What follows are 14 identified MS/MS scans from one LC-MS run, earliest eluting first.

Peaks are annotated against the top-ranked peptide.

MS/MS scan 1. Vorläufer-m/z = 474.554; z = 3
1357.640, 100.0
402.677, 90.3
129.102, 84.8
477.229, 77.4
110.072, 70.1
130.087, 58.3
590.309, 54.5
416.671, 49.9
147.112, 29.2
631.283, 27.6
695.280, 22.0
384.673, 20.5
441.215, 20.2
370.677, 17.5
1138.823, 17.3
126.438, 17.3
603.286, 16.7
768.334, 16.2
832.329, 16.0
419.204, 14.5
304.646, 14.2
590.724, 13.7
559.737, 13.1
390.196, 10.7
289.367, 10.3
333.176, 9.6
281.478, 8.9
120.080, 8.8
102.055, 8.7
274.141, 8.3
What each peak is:
- y1, 147.112
- y3, 333.176
- y4, 390.196
- y5, 477.229
- y6, 590.309
- y10++, 559.737
- b3, 419.204
- b5, 695.280
- b6, 832.329
- b6++, 416.671
- y1-H2O, 129.102
- y1-NH3, 130.087
- b5-CH4SO, 631.283
- b6-CH4SO, 768.334
- Imm-E, 102.055
- Imm-H, 110.072
- Imm-F, 120.080
ID: FRDM(ox)EHLSGGEK 0.99
Calculated monoisotopic mass: 1420.6405 Da
Explained intensity: 62%

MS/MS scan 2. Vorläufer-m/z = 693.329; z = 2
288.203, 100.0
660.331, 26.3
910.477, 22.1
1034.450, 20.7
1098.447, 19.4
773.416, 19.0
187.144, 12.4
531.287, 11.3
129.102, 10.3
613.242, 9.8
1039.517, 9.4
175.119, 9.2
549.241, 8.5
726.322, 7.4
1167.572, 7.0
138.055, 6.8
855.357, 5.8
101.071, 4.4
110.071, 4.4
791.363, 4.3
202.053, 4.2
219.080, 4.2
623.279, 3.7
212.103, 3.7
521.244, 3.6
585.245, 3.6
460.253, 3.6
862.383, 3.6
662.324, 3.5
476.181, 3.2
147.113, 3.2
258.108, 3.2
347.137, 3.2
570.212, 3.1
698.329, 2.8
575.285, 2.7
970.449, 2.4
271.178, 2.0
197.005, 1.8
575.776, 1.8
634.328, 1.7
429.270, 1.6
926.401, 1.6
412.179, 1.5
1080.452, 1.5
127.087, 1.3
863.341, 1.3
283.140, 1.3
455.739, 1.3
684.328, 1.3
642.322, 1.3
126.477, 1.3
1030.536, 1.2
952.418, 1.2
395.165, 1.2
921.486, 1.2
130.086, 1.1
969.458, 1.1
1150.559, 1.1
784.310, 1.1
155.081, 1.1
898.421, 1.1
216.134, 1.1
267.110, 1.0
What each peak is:
- y1, 175.119
- y2, 288.203
- y4, 460.253
- y5, 531.287
- y6, 660.331
- y7, 773.416
- y8, 910.477
- y8++, 455.739
- y9, 1039.517
- y10, 1167.572
- b2, 219.080
- b3, 347.137
- b4, 476.181
- b5, 613.242
- b6, 726.322
- b7, 855.357
- b8, 926.401
- b10, 1098.447
- y2-NH3, 271.178
- y6-H2O, 642.322
- y10-NH3, 1150.559
- y10-H2O++, 575.285
- y10-NH3++, 575.776
- b2-CH4SO, 155.081
- b3-CH4SO, 283.140
- b4-CH4SO, 412.179
- b5-CH4SO, 549.241
- b6-CH4SO, 662.324
- b7-CH4SO, 791.363
- b10-CH4SO, 1034.450
- b10-H2O, 1080.452
- a5, 585.245
- a6, 698.329
- parent-H2O++, 684.328
- int QE, 258.108
- int EH, 267.110
- int QEH, 395.165
- Imm-Q, 101.071
- Imm-H, 110.071
ID: AM(ox)QEHIEAGDIR 0.99
Calculated monoisotopic mass: 1384.6405 Da
Explained intensity: 82%

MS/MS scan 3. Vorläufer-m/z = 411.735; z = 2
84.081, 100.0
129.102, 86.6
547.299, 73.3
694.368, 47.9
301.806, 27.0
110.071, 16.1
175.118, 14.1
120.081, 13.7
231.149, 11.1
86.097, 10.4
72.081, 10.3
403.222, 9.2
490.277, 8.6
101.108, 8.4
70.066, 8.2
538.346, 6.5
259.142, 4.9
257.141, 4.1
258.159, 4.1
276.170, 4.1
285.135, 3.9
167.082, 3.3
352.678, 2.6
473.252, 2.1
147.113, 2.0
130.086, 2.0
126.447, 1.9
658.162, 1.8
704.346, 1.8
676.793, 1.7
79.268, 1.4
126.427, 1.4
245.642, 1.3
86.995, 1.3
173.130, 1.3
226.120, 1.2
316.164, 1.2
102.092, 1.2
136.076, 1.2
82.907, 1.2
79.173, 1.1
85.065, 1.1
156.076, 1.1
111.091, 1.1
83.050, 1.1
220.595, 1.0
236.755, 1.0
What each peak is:
- y1, 175.118
- y4, 490.277
- y4++, 245.642
- y5, 547.299
- y6, 694.368
- b2, 276.170
- y4-NH3, 473.252
- b2-H2O, 258.159
- b2-NH3, 259.142
- b3-NH3, 316.164
- a1, 101.108
- parent-NH3++, 403.222
- int GPA, 226.120
- Imm-P, 70.066
- Imm-K-NH3, 84.081
- Imm-F, 120.081
ID: KFGPAFR 0.98
Calculated monoisotopic mass: 821.4548 Da
Explained intensity: 59%

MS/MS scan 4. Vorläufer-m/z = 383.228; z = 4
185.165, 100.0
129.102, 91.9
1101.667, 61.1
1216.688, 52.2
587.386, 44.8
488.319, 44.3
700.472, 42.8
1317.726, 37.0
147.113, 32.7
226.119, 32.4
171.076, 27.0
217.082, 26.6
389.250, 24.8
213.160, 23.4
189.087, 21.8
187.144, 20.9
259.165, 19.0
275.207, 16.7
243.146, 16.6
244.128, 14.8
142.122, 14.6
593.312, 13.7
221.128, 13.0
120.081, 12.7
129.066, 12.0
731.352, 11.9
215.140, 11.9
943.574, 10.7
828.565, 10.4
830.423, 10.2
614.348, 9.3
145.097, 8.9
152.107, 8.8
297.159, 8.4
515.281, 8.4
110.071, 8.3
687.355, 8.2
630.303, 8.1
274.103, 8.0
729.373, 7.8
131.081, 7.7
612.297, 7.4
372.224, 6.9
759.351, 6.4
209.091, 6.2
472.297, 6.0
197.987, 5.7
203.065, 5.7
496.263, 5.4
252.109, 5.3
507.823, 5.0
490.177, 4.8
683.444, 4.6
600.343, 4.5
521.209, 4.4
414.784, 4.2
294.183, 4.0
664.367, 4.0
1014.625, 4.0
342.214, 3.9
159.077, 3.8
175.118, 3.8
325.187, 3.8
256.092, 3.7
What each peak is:
- y1, 147.113
- y2, 275.207
- y3, 389.250
- y4, 488.319
- y5, 587.386
- y6, 700.472
- y7, 828.565
- y7++, 414.784
- y8++, 472.297
- y9, 1014.625
- y9++, 507.823
- y10, 1101.667
- y11, 1216.688
- y12, 1317.726
- b2, 213.160
- b8, 830.423
- y1-H2O, 129.102
- y3-NH3, 372.224
- y6-NH3, 683.444
- y11-NH3++, 600.343
- a2, 185.165
- int SA-CO, 131.081
- int SA, 159.077
- int LT-CO, 187.144
- int TD-CO, 189.087
- int DS, 203.065
- int LT, 215.140
- int TD, 217.082
- int NK, 243.146
- int DK, 244.128
- int DSA-H2O, 256.092
- int DSA, 274.103
- int VNK, 342.214
ID: VLTDSADKLVVNKK 0.99
Calculated monoisotopic mass: 1528.8825 Da
Explained intensity: 72%

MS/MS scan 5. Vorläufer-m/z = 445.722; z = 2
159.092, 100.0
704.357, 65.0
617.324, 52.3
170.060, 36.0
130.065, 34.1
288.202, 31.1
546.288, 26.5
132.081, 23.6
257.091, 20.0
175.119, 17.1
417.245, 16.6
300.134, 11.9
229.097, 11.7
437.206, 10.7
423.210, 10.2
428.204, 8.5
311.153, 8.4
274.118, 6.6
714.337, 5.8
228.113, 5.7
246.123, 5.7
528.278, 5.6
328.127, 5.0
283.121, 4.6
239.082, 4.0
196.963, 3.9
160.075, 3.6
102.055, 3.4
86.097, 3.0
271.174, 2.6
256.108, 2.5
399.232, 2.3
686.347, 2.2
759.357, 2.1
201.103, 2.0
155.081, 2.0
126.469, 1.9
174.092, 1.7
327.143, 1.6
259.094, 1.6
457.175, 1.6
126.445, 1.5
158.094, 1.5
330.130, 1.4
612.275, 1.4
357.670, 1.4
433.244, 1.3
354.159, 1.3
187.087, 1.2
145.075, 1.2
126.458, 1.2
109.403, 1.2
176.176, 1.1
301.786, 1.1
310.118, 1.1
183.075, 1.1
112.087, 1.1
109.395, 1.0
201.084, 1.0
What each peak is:
- y1, 175.119
- y2, 288.202
- y3, 417.245
- y4, 546.288
- y5, 617.324
- y6, 704.357
- b2, 274.118
- y1-NH3, 158.094
- y2-NH3, 271.174
- y3-H2O, 399.232
- y4-H2O, 528.278
- y6-H2O, 686.347
- b2-H2O, 256.108
- b3-H2O, 327.143
- a2, 246.123
- parent-NH3++, 437.206
- int EE, 259.094
- int AEE, 330.130
- Imm-L/I, 86.097
- Imm-E, 102.055
- Imm-R-NH3, 112.087
- Imm-W, 159.092
ID: WSAEELR 0.99
Calculated monoisotopic mass: 889.4294 Da
Explained intensity: 61%

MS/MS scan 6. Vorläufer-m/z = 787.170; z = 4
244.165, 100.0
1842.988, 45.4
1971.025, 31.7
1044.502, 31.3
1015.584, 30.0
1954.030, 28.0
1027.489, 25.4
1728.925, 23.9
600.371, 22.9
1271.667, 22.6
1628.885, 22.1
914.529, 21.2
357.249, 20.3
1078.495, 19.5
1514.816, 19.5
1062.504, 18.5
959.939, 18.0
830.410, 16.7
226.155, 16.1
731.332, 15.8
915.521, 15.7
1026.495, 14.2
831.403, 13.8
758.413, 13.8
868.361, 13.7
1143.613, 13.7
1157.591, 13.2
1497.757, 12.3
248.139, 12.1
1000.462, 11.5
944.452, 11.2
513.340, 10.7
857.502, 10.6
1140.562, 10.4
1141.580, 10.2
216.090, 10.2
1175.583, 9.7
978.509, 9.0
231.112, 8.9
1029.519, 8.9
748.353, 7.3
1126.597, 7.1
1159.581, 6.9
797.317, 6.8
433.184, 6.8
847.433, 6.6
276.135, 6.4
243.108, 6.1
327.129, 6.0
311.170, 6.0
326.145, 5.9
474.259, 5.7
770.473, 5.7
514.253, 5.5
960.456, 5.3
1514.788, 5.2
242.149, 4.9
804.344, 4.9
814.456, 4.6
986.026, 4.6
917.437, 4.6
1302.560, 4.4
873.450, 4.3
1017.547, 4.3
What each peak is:
- y2, 244.165
- y3, 357.249
- y5, 513.340
- y6, 600.371
- y8, 770.473
- y9, 857.502
- y10, 914.529
- y11, 1015.584
- y16, 1514.816
- y17++, 814.456
- y18, 1728.925
- y19, 1842.988
- y20, 1971.025
- y20++, 986.026
- b2, 276.135
- b7, 748.353
- b8, 847.433
- b11, 1062.504
- b12, 1175.583
- b18++, 873.450
- y2-H2O, 226.155
- y12-NH3, 1126.597
- y20-NH3, 1954.030
- b7-NH3, 731.332
- b8-NH3, 830.410
- b10-NH3, 944.452
- b11-H2O, 1044.502
- b12-H2O, 1157.591
- a2, 248.139
- int IQ, 242.149
- int QN, 243.108
ID: QFTDKGAVGGTIQNTLGGEKQTGSGLSGVLPK 0.99
Calculated monoisotopic mass: 3144.6415 Da
Explained intensity: 62%

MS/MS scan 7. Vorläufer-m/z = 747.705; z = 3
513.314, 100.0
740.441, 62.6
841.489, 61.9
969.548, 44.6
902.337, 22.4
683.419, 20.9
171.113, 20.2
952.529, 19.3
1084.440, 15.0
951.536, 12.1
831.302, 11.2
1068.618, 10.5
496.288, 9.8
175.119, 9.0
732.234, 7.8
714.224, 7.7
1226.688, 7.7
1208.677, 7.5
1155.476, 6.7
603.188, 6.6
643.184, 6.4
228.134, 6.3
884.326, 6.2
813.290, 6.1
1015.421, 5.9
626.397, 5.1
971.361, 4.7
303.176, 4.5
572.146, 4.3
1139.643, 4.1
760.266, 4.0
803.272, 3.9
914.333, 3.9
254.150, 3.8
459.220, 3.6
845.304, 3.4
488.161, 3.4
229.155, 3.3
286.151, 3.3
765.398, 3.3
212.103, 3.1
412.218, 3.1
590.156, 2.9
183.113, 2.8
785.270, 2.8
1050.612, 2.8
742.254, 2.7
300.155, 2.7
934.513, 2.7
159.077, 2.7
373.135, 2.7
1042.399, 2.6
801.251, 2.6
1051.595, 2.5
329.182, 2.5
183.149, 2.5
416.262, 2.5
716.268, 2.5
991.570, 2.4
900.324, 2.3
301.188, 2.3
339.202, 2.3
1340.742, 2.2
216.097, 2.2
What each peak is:
- y1, 175.119
- y2, 303.176
- y3, 416.262
- y4, 513.314
- y5, 626.397
- y6, 683.419
- y7, 740.441
- y8, 841.489
- y9, 969.548
- y10, 1068.618
- y11, 1139.643
- y12, 1226.688
- b2, 171.113
- b3, 300.155
- b7, 760.266
- b8, 831.302
- b9, 902.337
- b10, 1015.421
- y2-NH3, 286.151
- y4-NH3, 496.288
- y9-H2O, 951.536
- y9-NH3, 952.529
- y10-H2O, 1050.612
- y10-NH3, 1051.595
- y12-H2O, 1208.677
- b7-H2O, 742.254
- b8-H2O, 813.290
- b9-H2O, 884.326
- b11-H2O, 1084.440
- b12-H2O, 1155.476
- int SA, 159.077
- int TGG, 216.097
- int VQ, 228.134
- int VQT, 329.182
- int PIQ, 339.202
- int DDAA, 373.135
ID: AVEDDDDAAISAVQTGGIPIQR 0.99
Calculated monoisotopic mass: 2240.0921 Da
Explained intensity: 83%

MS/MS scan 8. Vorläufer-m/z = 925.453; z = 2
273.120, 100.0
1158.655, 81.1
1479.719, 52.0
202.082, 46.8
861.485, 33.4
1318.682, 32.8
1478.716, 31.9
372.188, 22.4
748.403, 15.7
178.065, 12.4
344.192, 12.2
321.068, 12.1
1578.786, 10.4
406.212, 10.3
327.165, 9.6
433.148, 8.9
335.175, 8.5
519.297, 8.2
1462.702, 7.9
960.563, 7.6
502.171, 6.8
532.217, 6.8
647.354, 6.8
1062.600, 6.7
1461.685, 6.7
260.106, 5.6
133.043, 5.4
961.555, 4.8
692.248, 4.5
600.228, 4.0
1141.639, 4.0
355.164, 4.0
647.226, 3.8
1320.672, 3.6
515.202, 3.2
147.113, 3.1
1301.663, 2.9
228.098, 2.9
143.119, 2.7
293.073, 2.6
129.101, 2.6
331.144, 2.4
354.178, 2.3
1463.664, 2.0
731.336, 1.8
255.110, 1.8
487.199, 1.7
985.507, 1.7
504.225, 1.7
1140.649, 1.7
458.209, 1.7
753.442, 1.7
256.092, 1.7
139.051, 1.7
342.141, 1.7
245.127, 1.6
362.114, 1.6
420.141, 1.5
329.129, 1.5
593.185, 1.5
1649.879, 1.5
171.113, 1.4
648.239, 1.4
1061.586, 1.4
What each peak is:
- y1, 147.113
- y3, 335.175
- y4, 406.212
- y5, 519.297
- y6, 647.354
- y7, 748.403
- y8, 861.485
- y9, 960.563
- y11, 1158.655
- y12, 1318.682
- y13, 1478.716
- b2, 202.082
- b3, 273.120
- b4, 372.188
- b5, 532.217
- b6, 692.248
- y1-H2O, 129.101
- y11-H2O, 1140.649
- y12-NH3, 1301.663
- y13-NH3, 1461.685
- b3-H2O, 255.110
- b3-NH3, 256.092
- b4-H2O, 354.178
- b4-NH3, 355.164
- a3, 245.127
- a4, 344.192
- a5, 504.225
- int AV-CO, 143.119
- int AV, 171.113
- int VC(cam), 260.106
- int C(cam)C(cam)-CO, 293.073
- int C(cam)C(cam), 321.068
- int AVC(cam), 331.144
- int C(cam)PTV, 458.209
- Imm-C(cam), 133.043
- y13 13C, 1479.719
ID: SNAVC(cam)C(cam)PTVLTQLAGMK 0.99
Calculated monoisotopic mass: 1848.8896 Da
Explained intensity: 83%

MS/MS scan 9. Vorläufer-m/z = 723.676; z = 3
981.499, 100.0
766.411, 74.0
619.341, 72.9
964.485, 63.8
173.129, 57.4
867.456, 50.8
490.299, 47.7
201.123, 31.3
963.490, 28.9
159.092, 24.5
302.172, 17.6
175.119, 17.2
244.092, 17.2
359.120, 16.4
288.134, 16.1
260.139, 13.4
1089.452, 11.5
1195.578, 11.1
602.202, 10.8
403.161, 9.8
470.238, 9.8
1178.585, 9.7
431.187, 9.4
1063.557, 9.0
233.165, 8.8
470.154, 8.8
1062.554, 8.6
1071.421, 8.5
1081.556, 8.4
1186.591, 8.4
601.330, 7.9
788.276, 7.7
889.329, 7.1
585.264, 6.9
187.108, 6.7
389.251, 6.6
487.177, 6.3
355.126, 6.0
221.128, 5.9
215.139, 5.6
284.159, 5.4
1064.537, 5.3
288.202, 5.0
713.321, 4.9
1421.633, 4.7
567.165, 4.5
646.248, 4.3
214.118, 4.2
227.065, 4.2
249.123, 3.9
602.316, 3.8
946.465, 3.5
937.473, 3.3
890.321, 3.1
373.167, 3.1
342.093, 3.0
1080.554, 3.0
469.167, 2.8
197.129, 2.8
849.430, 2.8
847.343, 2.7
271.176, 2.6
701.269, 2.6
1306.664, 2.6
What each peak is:
- y1, 175.119
- y2, 288.202
- y3, 389.251
- y4, 490.299
- y5, 619.341
- y6, 766.411
- y7, 867.456
- y8, 981.499
- b2, 201.123
- b3, 302.172
- b9, 1089.452
- y2-NH3, 271.176
- y5-H2O, 601.330
- y5-NH3, 602.316
- y8-H2O, 963.490
- y9-H2O, 1062.554
- b3-H2O, 284.159
- b4-H2O, 470.238
- b5-H2O, 585.264
- b6-H2O, 713.321
- a2, 173.129
- int LT-H2O, 197.129
- int VN, 214.118
- int LT, 215.139
- int TF-CO, 221.128
- int DQ, 244.092
- int TF, 249.123
- int TW-CO, 260.139
- int TW, 288.134
- int DQD, 359.120
- int TWD, 403.161
- int DQDQ, 487.177
- Imm-W, 159.092
- y9-H2O 13C, 1063.557
ID: SLTWDQDQDVNTFETTIR 0.99
Calculated monoisotopic mass: 2168.0022 Da
Explained intensity: 75%

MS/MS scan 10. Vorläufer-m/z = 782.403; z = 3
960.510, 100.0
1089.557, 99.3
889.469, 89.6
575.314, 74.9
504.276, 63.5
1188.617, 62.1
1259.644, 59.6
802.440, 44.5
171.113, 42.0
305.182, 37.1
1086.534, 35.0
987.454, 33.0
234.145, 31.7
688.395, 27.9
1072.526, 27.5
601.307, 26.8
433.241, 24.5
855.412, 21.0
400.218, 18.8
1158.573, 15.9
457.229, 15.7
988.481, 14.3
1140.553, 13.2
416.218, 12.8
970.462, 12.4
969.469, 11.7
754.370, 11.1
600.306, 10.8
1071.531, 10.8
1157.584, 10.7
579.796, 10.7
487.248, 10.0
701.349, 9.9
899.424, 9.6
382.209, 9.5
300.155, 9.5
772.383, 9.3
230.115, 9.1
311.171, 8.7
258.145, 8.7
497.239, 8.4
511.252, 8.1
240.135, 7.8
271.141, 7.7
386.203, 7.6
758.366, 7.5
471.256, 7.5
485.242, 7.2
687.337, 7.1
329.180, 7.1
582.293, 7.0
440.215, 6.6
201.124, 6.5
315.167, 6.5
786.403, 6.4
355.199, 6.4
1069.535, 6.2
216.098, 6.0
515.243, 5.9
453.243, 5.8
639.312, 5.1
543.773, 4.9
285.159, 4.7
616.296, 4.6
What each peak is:
- y2, 234.145
- y3, 305.182
- y4, 433.241
- y5, 504.276
- y6, 575.314
- y7, 688.395
- y8, 802.440
- y9, 889.469
- y10, 960.510
- y11, 1089.557
- y12, 1188.617
- y13, 1259.644
- b2, 171.113
- b3, 258.145
- b4, 329.180
- b5, 400.218
- b6, 471.256
- b7, 600.306
- b8, 701.349
- b9, 772.383
- b12, 1086.534
- b13, 1157.584
- y4-NH3, 416.218
- y5-NH3, 487.248
- y11-H2O, 1071.531
- y11-NH3, 1072.526
- b3-H2O, 240.135
- b4-H2O, 311.171
- b5-H2O, 382.209
- b6-H2O, 453.243
- b7-H2O, 582.293
- b9-H2O, 754.370
- b10-H2O, 855.412
- b11-H2O, 969.469
- b11-NH3, 970.462
- b13-NH3, 1140.553
- int TN, 216.098
- int ASA, 230.115
- int AAQ, 271.141
- int AVE, 300.155
- int TNV, 315.167
- int ATNV, 386.203
ID: VASAAAETATNVAVEASNLAAQASK 0.99
Calculated monoisotopic mass: 2344.1870 Da
Explained intensity: 83%

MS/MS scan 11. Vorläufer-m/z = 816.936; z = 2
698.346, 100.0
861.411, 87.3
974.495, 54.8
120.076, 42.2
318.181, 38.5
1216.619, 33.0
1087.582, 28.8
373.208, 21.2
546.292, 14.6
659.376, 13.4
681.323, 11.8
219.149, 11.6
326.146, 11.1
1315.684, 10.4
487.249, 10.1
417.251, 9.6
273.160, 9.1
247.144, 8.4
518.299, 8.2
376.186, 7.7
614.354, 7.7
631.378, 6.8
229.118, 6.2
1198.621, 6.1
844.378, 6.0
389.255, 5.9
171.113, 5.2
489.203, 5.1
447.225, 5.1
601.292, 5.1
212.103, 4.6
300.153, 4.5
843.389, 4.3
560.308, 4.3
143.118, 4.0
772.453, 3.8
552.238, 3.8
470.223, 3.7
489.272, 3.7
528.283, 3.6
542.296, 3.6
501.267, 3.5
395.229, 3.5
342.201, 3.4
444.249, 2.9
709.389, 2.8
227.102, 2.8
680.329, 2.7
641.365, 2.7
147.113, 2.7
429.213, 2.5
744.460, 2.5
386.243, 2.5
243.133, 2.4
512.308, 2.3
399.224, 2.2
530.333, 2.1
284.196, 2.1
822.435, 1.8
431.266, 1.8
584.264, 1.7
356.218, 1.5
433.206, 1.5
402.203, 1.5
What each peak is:
- y1, 147.113
- y3, 373.208
- y4, 487.249
- y5, 601.292
- y6, 698.346
- y7, 861.411
- y8, 974.495
- y9, 1087.582
- y10, 1216.619
- y11, 1315.684
- b2, 171.113
- b3, 318.181
- b4, 417.251
- b5, 546.292
- b6, 659.376
- b7, 772.453
- y4-NH3, 470.223
- y5-NH3, 584.264
- y6-H2O, 680.329
- y6-NH3, 681.323
- y7-NH3, 844.378
- b5-H2O, 528.283
- b6-H2O, 641.365
- a2, 143.118
- a4, 389.255
- a5, 518.299
- a6, 631.378
- a7, 744.460
- int PN, 212.103
- int FV-CO, 219.149
- int PE, 227.102
- int VE, 229.118
- int EI, 243.133
- int FV, 247.144
- int PNN, 326.146
- int VEI, 342.201
- int EIL, 356.218
- int FVE, 376.186
- int LFVE, 489.272
- int PNNPE, 552.238
ID: GLFVEILYPNNPEK 0.99
Calculated monoisotopic mass: 1631.8559 Da
Explained intensity: 82%

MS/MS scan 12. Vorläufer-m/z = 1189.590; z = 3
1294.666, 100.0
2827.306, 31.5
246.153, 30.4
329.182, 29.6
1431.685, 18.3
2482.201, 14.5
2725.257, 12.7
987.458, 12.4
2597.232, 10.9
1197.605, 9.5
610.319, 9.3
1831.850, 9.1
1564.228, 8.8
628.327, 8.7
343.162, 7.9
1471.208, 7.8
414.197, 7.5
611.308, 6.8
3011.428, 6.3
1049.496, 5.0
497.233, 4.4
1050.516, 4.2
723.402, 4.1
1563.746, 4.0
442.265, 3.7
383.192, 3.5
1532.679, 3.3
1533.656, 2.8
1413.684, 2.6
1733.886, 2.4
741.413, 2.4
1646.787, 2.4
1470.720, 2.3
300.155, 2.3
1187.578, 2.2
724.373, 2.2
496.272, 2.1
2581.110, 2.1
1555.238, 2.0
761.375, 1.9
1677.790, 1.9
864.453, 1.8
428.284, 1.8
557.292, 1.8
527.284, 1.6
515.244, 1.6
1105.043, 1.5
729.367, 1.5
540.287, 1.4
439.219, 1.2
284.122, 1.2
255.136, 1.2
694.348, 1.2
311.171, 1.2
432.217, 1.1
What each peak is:
- y2, 246.153
- y4, 432.217
- y7, 761.375
- y9, 987.458
- y11, 1197.605
- y12, 1294.666
- y25, 2725.257
- y26++, 1413.684
- b3, 329.182
- b4, 442.265
- b5, 557.292
- b6, 628.327
- b7, 741.413
- b3-H2O, 311.171
- b6-H2O, 610.319
- b6-NH3, 611.308
- b7-H2O, 723.402
- b7-NH3, 724.373
- int IDA, 300.155
- int NID, 343.162
- int NIDA, 414.197
ID: TINIDALTEDSSVNFDVSTLHPPLPEISEADAR 0.90
Calculated monoisotopic mass: 3565.7424 Da
Explained intensity: 61%

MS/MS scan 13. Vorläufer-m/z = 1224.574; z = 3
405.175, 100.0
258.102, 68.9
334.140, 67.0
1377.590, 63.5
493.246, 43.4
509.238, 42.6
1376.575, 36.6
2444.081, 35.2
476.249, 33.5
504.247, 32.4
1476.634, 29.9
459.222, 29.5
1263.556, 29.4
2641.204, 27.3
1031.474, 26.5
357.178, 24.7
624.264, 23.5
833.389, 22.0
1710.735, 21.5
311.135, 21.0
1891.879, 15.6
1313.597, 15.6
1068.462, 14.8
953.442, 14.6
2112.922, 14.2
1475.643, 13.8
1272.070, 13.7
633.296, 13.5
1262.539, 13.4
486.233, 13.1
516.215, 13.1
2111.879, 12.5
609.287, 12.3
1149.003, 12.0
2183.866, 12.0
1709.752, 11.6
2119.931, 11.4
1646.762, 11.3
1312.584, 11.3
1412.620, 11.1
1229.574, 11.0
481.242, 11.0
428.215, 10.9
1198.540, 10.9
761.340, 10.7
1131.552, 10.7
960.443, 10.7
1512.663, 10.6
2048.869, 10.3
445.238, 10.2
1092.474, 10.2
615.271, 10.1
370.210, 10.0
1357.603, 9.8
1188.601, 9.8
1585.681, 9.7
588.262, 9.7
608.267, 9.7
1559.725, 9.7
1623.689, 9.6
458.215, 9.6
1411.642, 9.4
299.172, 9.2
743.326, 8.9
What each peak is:
- y5, 509.238
- y6, 624.264
- y9, 953.442
- y10, 1068.462
- y12, 1262.539
- y13, 1376.575
- y14, 1475.643
- y16, 1709.752
- y20, 2111.879
- y25, 2641.204
- b3, 334.140
- b4, 405.175
- b5, 504.247
- b6, 633.296
- b7, 761.340
- b9, 960.443
- b10, 1031.474
- b18, 1891.879
- y5-CH4SO, 445.238
- y12-CH4SO, 1198.540
- y25-NH3++, 1312.584
- y27-H2O++, 1411.642
- b5-H2O, 486.233
- b6-H2O, 615.271
- b7-H2O, 743.326
- a5, 476.249
- int QAV, 299.172
- int VEQ, 357.178
ID: FGEAVEQAQAVVFLASDEASFVNGHDMVVDGGM(ox)TK 0.90; alternatively FGEAVEQAQAVVFLASDEASFVNGHDM(ox)VVDGGMTK 0.10
Calculated monoisotopic mass: 3670.6920 Da
Explained intensity: 49%

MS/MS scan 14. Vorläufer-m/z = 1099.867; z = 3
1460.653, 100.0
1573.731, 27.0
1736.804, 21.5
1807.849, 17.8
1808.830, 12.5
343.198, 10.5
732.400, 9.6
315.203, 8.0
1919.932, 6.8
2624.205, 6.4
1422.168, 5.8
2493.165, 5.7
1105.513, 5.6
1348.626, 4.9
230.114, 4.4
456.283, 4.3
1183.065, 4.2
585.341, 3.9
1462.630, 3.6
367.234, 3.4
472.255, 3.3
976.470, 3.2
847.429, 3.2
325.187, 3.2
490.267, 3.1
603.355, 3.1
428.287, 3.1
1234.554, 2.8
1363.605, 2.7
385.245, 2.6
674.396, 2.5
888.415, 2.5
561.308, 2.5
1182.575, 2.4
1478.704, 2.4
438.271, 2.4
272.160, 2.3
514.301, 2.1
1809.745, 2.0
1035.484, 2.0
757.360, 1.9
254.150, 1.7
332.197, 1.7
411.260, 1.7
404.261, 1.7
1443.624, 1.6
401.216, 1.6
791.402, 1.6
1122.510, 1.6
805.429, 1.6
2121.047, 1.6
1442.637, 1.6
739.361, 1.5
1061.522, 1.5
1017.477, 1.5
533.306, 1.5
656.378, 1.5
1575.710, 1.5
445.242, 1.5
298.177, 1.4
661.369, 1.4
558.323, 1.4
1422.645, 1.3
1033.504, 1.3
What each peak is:
- y3, 404.261
- y4, 533.306
- y5, 661.369
- y6, 732.400
- y7, 847.429
- y8, 976.470
- y9, 1105.513
- y10, 1234.554
- y11, 1363.605
- y12, 1460.653
- y13, 1573.731
- y14, 1736.804
- y15, 1807.849
- y18, 2121.047
- y21++, 1182.575
- y22, 2493.165
- y23, 2624.205
- b3, 230.114
- b4, 343.198
- b5, 456.283
- b6, 603.355
- b7, 674.396
- b8, 805.429
- y12-H2O, 1442.637
- y12-NH3, 1443.624
- b4-H2O, 325.187
- b5-H2O, 438.271
- b6-H2O, 585.341
- b7-H2O, 656.378
- a4, 315.203
- a5, 428.287
- int SAI-H2O, 254.150
- int SAI, 272.160
- int LFA, 332.197
- int SAIL, 385.245
- int AYLP, 445.242
ID: ASAILFAMEGADSLIAYLPEEEEDAQETKR 0.99
Calculated monoisotopic mass: 3296.5759 Da
Explained intensity: 77%

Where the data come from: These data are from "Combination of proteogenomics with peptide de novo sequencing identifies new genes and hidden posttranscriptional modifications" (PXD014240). organism=Sordaria macrospora. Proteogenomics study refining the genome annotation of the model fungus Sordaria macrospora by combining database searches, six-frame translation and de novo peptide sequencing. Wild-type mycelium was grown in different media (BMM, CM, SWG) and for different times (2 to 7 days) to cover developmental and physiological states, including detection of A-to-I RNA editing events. Recorded for this sample: strain: R19027 (wild type); genotype: wild type; genome: PRJNA391581; material: mycelium; time: 7 days; medium: BMM liquid medium; method: trypsin digestion, pH 8. Cleaved with trypsin.